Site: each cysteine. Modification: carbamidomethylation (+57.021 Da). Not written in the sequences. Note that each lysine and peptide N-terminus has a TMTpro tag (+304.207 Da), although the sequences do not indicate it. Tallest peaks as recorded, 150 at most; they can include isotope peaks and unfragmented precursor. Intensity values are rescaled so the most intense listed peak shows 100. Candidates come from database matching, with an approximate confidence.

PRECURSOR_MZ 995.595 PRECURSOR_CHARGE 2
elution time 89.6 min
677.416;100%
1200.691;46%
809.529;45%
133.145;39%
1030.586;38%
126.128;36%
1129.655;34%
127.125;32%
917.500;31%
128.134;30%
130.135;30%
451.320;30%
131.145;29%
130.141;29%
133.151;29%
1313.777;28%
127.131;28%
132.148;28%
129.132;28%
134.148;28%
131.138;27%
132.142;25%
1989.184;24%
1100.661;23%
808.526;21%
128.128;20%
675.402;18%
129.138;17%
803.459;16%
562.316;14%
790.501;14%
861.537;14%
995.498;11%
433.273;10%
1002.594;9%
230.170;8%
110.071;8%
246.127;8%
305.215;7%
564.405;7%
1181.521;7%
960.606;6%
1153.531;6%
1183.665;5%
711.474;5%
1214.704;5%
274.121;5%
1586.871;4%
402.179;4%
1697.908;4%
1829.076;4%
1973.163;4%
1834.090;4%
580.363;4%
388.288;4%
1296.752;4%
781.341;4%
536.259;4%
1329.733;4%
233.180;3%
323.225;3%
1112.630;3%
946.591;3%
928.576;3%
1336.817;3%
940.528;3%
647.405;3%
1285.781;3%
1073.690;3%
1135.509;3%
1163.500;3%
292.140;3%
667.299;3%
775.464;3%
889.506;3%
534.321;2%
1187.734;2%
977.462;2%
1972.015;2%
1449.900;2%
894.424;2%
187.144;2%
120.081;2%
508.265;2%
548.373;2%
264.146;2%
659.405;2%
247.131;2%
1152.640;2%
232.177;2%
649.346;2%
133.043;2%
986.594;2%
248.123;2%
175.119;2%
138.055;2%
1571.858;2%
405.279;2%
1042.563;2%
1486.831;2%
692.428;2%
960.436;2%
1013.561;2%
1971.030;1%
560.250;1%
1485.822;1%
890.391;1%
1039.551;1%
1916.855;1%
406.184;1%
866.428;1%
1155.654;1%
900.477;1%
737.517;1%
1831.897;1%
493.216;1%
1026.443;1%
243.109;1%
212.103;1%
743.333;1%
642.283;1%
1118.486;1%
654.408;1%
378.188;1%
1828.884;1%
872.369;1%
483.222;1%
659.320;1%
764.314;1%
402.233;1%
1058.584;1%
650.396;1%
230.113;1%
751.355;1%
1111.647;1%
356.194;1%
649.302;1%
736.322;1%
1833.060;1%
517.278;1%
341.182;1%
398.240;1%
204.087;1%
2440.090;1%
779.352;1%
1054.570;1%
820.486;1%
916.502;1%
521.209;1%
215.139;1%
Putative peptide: QELQNLVAIPEK
Assignment confidence: 0.99
Modified residues: only the fixed ones
Molecular formula: C77[13C]14H154N18[15N]4O26
Calculated monoisotopic mass: 1989.1756 Da
Share of listed intensity explained: 73%
Bond coverage: 11 of 11
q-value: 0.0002
Protein match: bMERB domain-containing protein 1 (Bmerb1, Q5FVJ5)
Location: 91-102
Taxon: Rattus norvegicus
Neutral mass: 1989.175 Da
Order not shown by the fragments: none
Annotation: 451.320 (y1) | 580.363 (y2) | 677.416 (y3) | 790.501 (y4) | 861.537 (y5) | 960.606 (y6) | 1073.690 (y7) | 1187.734 (y8) | 433.273 (b1) | 562.316 (b2) | 675.402 (b3) | 803.459 (b4) | 917.500 (b5) | 1030.586 (b6) | 1129.655 (b7) | 1200.691 (b8) | 1313.777 (b9) | 659.405 (y3-H2O) | 900.477 (b5-NH3) | 1013.561 (b6-NH3) | 1111.647 (b7-H2O) | 1112.630 (b7-NH3) | 1183.665 (b8-NH3) | 1296.752 (b9-NH3) | 405.279 (a1) | 534.321 (a2) | 647.405 (a3) | 775.464 (a4) | 889.506 (a5) | 1002.594 (a6) | 1285.781 (a9) | 986.594 (prec-H2O++) | 243.109 (QN internal) | 356.194 (LQN internal) | 398.240 (NLVA internal) | 305.215 (intact tag) | 126.128 (reporter ion) | 127.125 (reporter ion) | 127.131 (reporter ion) | 128.128 (reporter ion) | 128.134 (reporter ion) | 129.132 (reporter ion) | 129.138 (reporter ion) | 130.135 (reporter ion) | 130.141 (reporter ion) | 131.138 (reporter ion) | 131.145 (reporter ion) | 132.142 (reporter ion) | 132.148 (reporter ion) | 133.145 (reporter ion) | 133.151 (reporter ion) | 134.148 (reporter ion)

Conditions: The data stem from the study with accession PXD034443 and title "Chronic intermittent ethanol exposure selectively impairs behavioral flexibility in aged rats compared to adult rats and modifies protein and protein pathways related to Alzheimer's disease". The material is from Rattus norvegicus. The sample: material: hippocampus; time: young adult (8 weeks old at start); tmt mix: ethanol gavage and water gavage rats; fraction: 6. Enzyme used for proteolysis: trypsin. The spectra were recorded on Q Exactive HF.